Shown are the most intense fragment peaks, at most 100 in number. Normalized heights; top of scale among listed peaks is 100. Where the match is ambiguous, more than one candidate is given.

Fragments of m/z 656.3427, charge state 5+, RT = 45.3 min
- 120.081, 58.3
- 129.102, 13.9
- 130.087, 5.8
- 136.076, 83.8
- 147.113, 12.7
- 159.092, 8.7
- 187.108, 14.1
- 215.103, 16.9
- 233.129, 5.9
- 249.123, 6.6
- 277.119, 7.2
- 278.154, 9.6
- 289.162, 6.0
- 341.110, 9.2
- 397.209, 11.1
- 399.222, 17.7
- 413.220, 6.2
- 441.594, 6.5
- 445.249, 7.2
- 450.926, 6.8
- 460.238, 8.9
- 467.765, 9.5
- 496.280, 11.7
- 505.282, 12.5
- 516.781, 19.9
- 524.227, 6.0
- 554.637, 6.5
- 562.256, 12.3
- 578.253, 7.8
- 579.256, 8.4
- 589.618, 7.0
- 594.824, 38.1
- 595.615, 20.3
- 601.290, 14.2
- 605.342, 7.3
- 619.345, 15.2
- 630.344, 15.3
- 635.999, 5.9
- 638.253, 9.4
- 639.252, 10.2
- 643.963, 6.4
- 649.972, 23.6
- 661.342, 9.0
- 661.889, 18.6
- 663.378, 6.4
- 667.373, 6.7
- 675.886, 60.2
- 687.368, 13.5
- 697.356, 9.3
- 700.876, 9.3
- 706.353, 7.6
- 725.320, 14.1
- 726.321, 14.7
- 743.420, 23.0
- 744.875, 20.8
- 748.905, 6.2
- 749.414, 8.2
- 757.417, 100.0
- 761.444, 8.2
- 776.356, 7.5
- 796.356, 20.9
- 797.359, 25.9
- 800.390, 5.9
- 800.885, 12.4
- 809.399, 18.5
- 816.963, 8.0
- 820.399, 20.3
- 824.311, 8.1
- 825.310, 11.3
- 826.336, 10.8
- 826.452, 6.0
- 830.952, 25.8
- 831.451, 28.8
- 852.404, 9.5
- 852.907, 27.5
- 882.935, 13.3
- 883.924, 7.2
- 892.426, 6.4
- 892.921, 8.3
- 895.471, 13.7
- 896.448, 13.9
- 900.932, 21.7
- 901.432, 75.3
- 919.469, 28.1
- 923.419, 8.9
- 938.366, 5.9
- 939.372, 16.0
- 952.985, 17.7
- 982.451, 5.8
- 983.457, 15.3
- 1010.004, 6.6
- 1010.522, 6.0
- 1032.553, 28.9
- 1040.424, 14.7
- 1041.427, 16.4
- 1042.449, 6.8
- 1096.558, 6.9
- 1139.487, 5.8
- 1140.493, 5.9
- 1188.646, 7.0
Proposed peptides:
1) KSYRRKDGVFLYFEDNAGVIVNNKGEMK (99%)
Calculated monoisotopic mass: 3276.6714 Da; Mass error: +1.8 ppm; Matched intensity: 51%; Backbone bonds with an ion: 16 of 27; Protein: Large ribosomal subunit protein uL14 (RPL23, P62829); Residues: 86-113; Organism: Homo sapiens; Stretches of unproven order: K1-D7, V9-F10, G18-V19, N23-E26
Annotation: imm F 120.081; y1-18 129.102; y1-17 130.087; imm Y 136.076; y1 147.113; internal-FE-28 249.123; internal-FE 277.119; y2 278.154; b11^3 450.926; y8^2 460.238; b7^2 467.765; b8^2 496.280; b12^3 505.282; y9^2 516.781; y11^2 594.824; b10^2 619.345; y12^2 630.344; b11-17^2 667.373; b11^2 675.886; y13^2 687.368; b17^3 697.356; y6 706.353; y14^2 744.875; b12-17^2 748.905; b12^2 757.417; y15-18^2 800.390; y15-17^2 800.885; y15^2 809.399; y7 820.399; b13^2 830.952; b13^2 isotope 831.451; y16^2 882.935; b14^2 895.471; y8 919.469; b15^2 952.985; b16^2 1010.004; y9 1032.553; y11 1188.646

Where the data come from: The sample under study is from Homo sapiens. The proteins were cleaved with trypsin. Ions fragmented via HCD.